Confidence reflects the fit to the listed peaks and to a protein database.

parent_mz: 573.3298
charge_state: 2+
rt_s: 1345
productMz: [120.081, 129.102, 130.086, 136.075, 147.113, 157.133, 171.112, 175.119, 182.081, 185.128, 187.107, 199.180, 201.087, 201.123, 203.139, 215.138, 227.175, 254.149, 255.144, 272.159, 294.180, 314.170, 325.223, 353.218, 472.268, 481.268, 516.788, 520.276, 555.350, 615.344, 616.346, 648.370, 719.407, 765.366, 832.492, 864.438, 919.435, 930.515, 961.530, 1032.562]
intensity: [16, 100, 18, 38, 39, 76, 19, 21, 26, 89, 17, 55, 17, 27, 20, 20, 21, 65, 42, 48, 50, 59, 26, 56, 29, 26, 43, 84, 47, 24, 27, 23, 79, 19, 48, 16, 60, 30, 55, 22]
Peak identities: y1 +K = 147.113, y2 +F = 294.180, y4 +PE = 520.276, y5 +K = 648.370, y6 +A = 719.407, y7 +I = 832.492, y8 +E = 961.530, y8++ = 481.268, y9 +A = 1032.562, y9++ = 516.788, b2 +LA = 185.128, b3 +E = 314.170, y1-H2O = 129.102, y1-NH3 = 130.086, y8-H2O++ = 472.268, b7-H2O++ = 353.218, a2 = 157.133, int(AE) = 201.087, imm F = 120.081
Proposed sequence: LAEIAKPEFK (near certain)
Modified residues: none | Precursor error: -3.6 ppm | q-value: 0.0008 | Precursor neutral mass: 1144.645 Da | Order taken from the database: P7-E8

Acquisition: Enzyme used for proteolysis: trypsin. The fragments were produced by HCD.